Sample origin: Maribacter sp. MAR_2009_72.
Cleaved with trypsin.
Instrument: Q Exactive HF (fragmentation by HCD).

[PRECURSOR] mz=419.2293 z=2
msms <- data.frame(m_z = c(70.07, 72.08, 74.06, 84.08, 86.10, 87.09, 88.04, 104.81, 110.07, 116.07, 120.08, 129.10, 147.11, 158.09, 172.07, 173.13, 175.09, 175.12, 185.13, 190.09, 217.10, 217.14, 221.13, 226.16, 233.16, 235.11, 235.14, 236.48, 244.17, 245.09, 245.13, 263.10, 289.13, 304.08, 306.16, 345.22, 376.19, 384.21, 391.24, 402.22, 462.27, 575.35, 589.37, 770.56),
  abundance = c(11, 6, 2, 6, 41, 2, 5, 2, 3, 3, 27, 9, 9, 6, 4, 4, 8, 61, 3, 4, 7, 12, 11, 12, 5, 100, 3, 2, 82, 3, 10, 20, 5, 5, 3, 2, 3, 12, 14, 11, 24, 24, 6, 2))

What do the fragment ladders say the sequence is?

The neutral mass calculated from the precursor m/z 419.2293 and charge 2+ is 836.444 Da.

Beginning at water plus a proton (19.018), read the y ions from the C-terminus:
y1 147.11: +128.09 = K
y2 244.17: +97.06 = P
y3 391.24: +147.07 = F
y4 462.27: +71.03 = A
y5 575.35: +113.08 = L/I
Interval from the last y ion to the full peptide (MH+): 262.10 = a gap that may be D + F (this step gives no order)

Reading the b ions from the N-terminus, with a proton (1.007) as the start:
b2 263.10: +262.09 = a gap that may be D + F, or M + M (this step gives no order)
b3 376.19: +113.09 = L/I

Sequence with mass gaps: (262.09 Da)LAFPK. Each L may be isoleucine.

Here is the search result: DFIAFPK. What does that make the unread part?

- DF: calculated 262.095, observed 262.09
The whole peptide comes to 836.443 Da, against 836.444 measured.

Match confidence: 0.99
Explained peaks: 70.07: Imm-P; 84.08: Imm-K-NH3; 86.10: Imm-L/I; 88.04: a1+; 120.08: Imm-F; 129.10: y1-H2O+; 147.11: y1+; 185.13: int(IA); 226.16: y2-H2O+; 235.11: a2+; 244.17: y2+; 245.09: b2-H2O+; 263.10: b2+; 376.19: b3+; 391.24: y3+; 462.27: y4+; 575.35: y5+